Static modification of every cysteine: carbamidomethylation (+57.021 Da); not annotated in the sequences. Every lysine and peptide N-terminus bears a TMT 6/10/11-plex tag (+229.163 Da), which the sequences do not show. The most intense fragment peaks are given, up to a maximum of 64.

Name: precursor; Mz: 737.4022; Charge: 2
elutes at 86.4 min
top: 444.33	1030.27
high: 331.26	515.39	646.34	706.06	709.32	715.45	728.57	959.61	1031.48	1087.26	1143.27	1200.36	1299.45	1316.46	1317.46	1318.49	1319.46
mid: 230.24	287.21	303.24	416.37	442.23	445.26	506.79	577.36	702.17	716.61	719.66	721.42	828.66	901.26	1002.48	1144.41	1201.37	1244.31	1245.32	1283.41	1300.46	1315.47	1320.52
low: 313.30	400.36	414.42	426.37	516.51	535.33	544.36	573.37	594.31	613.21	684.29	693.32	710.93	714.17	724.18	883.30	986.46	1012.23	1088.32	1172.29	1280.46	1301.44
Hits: {"REQEEELRR": 0.95}
PTMs: only the fixed ones | Chemical formula: C57[13C]4H105N20[15N]O21 | Precursor mass error: +0.0 ppm | Matched intensity: 36% | Bond coverage: 6 of 8 | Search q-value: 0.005 | Protein: Hepatoma-derived growth factor-related protein 2 (HDGFL2, Q7Z4V5) | Residues: 333-341 | Neutral mass: 1472.790 Da | Residues the ladder does not order: R1-E2
Ion assignments: y4++ = 287.21, y2-H2O+ = 313.30, y2+ = 331.26, y6++ = 416.37, y3-H2O+ = 426.37, y3+ = 444.33, y3+ isotope = 445.26, b2+ = 515.39, b2+ isotope = 516.51, y4+ = 573.37, y5-H2O+ = 684.29, y5+ = 702.17, prec-H2O++ = 728.57, y7+ = 959.61, a6+ = 1002.48, b6+ = 1030.27

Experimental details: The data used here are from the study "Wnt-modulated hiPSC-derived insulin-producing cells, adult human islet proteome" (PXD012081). The sample is from Homo sapiens. The sample: run type: fraction series; material: hiPSC-derived pancreatic endocrine cells and adult pancreatic islets (mixed in TMT pool); extract: basic pH reversed-phase peptide fraction. Protease: trypsin. Tandem mass spectra were obtained on Orbitrap Fusion by means of CID fragmentation. Expect fragment mass errors of up to 0.5 m/z.